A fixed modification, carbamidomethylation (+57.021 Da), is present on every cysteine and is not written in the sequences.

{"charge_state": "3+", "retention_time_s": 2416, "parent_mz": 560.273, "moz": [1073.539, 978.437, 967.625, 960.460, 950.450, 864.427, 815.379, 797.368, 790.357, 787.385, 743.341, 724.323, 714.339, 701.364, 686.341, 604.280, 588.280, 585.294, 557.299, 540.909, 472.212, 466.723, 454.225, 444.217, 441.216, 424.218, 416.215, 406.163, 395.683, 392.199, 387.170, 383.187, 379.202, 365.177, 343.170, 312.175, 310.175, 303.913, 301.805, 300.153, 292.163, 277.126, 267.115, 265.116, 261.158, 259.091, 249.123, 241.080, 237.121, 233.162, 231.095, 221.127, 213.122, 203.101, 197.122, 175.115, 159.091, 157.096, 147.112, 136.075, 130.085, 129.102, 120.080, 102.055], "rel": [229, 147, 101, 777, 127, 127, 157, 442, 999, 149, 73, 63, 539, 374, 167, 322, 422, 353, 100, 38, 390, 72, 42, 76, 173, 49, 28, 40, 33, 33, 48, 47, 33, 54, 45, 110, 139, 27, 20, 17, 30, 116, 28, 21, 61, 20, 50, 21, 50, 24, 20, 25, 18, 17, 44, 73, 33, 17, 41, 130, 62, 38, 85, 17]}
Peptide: GREELETYLFMYK
P(correct): 99%
Molecular formula: C77H115N17O23S
Calculated mass: 1677.8072 Da
Intensity explained: 56%
Cleavages seen: 10 of 12
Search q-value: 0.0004
From protein: NADH dehydrogenase [ubiquinone] 1 alpha subcomplex subunit 6 (PPAR00522_LOCUS435, A0A7S0UM40)
Measured neutral mass: 1677.797 Da
Peak identities:
b6 714.339
b7-H2O 797.368
y4 588.280
b4 472.212
y5 701.364
b5 585.294
y3 441.216
a6 686.341
b7 815.379
a7 787.385
b8 978.437
y2 310.175
imm. Y 136.075
y6 864.427
a8 950.450
a5 557.299
imm. F 120.080
a4 444.217
y1-NH3 130.085
int(LF) 261.158
int(TY-CO) 237.121
int(YLF) 424.218
b3 343.170
y1 147.112
y1-H2O 129.102
int(LFM) 392.199
y2-H2O 292.163
int(LF-CO) 233.162
int(TY) 265.116
int(EE-H2O) 241.080
int(EE) 259.091
int(ET) 231.095
imm. E 102.055
int(ET-CO) 203.101

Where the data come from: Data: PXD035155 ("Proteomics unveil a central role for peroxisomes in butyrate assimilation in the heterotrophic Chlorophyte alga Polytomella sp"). This one is from Polytomella sp. SAG 198.80. The study asks which metabolic pathways let the non-photosynthetic green alga Polytomella sp. assimilate butyrate, a volatile fatty acid found in dark fermentation effluents. Cells were grown on acetate or butyrate at 1 gC/L, sampled in exponential phase and compared by label-free quantitative proteomics, with three biological replicates per carbon source. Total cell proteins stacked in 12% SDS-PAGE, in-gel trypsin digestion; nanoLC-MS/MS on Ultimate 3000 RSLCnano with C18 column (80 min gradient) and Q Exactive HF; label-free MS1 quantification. Recorded for this sample: strain: SAG 198.80; material: cells; medium: HAP medium with acetate (1 gC/L); time: exponential growth phase. Proteins were proteolysed with trypsin. For these measurements the instrument was Q Exactive HF.